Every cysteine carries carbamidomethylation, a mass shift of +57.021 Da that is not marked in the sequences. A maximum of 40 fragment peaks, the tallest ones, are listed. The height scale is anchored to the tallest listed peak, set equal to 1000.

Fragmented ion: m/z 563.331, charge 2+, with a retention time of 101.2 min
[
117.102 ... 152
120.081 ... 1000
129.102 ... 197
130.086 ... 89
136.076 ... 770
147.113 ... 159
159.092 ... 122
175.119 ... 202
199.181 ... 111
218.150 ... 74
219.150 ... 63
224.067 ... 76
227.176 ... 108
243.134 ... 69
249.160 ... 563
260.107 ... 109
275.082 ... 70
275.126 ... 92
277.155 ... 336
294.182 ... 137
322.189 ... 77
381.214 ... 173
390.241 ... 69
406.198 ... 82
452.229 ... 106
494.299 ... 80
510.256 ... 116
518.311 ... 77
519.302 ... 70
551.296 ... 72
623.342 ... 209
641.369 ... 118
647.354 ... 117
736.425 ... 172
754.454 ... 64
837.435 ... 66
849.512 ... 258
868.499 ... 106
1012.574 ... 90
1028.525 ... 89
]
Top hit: IYLILEYAK
Match confidence: near certain, 99%
PTMs: none; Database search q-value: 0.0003; Neutral mass: 1124.647 Da; Order taken from the database: none
Peak assignments: y_1-H2O at 129.102, y_1-NH3 at 130.086, imm. Y at 136.076, y_1 at 147.113, LI-CO internal at 199.181, y_2 at 218.150, LI internal at 227.176, LE internal at 243.134, a_2 at 249.160, b_2 at 277.155, y_3 at 381.214, b_3 at 390.241, LEY internal at 406.198, y_4 at 510.256, y_5 at 623.342, y_6 at 736.425, y_7 at 849.512, y_8 at 1012.574

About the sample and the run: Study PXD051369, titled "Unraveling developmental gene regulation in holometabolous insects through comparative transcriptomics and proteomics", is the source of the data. Sample from Bombyx mori. Proteins were proteolysed with trypsin. Measured on Orbitrap Exploris 480 (HCD).